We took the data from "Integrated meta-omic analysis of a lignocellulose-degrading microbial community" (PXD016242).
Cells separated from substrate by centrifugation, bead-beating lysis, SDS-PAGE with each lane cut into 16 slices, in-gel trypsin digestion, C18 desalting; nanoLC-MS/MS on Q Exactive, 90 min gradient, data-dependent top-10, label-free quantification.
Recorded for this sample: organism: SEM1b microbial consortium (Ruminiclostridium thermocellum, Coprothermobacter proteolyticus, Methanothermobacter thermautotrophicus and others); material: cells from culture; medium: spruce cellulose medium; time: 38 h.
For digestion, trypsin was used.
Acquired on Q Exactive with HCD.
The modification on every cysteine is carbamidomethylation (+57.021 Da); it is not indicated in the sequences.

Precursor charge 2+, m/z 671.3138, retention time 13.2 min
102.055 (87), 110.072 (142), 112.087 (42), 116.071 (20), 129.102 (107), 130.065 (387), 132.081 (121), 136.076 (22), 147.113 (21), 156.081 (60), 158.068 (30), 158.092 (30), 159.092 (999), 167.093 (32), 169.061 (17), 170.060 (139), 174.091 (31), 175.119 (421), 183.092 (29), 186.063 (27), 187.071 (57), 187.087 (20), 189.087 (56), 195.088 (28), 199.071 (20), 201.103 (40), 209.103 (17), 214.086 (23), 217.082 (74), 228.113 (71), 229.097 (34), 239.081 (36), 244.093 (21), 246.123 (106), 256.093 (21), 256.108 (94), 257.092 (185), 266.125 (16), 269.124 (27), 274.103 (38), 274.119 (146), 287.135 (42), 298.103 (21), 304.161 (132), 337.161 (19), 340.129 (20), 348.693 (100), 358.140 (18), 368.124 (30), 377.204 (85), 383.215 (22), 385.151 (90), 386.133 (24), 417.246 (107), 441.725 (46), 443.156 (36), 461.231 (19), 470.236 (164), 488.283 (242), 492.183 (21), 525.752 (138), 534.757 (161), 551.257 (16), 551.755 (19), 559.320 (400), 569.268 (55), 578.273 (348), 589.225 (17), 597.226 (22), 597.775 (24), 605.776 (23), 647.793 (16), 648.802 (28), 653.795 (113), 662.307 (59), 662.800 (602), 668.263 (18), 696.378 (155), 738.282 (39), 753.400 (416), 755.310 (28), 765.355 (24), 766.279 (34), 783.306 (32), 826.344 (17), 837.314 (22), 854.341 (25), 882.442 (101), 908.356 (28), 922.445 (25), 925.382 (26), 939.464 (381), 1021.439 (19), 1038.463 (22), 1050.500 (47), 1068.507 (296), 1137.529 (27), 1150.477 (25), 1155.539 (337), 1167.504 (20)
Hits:
#1 WSEGEGHAAIER, probability 99%
Theoretical neutral mass: 1340.6109 Da; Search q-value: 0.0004; Observed mass: 1340.613 Da; Order taken from the database: none
What each peak is: 102.055 Imm-E | 110.072 Imm-H | 112.087 Imm-R-NH3 | 158.092 y1-NH3 | 159.092 Imm-W | 167.093 GH-CO internal | 169.061 EG-H2O internal | 175.119 y1 | 187.071 EG internal | 189.087 SE-CO internal | 195.088 GH internal | 199.071 SE-H2O internal | 209.103 HA internal | 217.082 SE internal | 244.093 GEG internal | 246.123 a2 | 256.093 SEG-H2O internal | 256.108 b2-H2O | 266.125 GHA internal | 274.103 SEG internal | 274.119 b2 | 287.135 y2-NH3 | 304.161 y2 | 337.161 GHAA internal | 348.693 y6++ | 377.204 y7++ | 385.151 b3-H2O | 417.246 y3 | 441.725 y8++ | 461.231 y9-H2O++ | 470.236 y9++ | 488.283 y4 | 525.752 y10-H2O++ | 534.757 y10++ | 559.320 y5 | 569.268 y11-H2O++ | 578.273 y11++ | 589.225 b5 | 662.307 precursor-H2O++ | 662.800 precursor-NH3++ | 696.378 y6 | 753.400 y7 | 755.310 a7 | 783.306 b7 | 826.344 a8 | 854.341 b8 | 882.442 y8 | 922.445 y9-NH3 | 925.382 b9 | 939.464 y9 | 1038.463 b10 | 1050.500 y10-H2O | 1068.507 y10 | 1137.529 y11-H2O | 1155.539 y11 | 1167.504 b11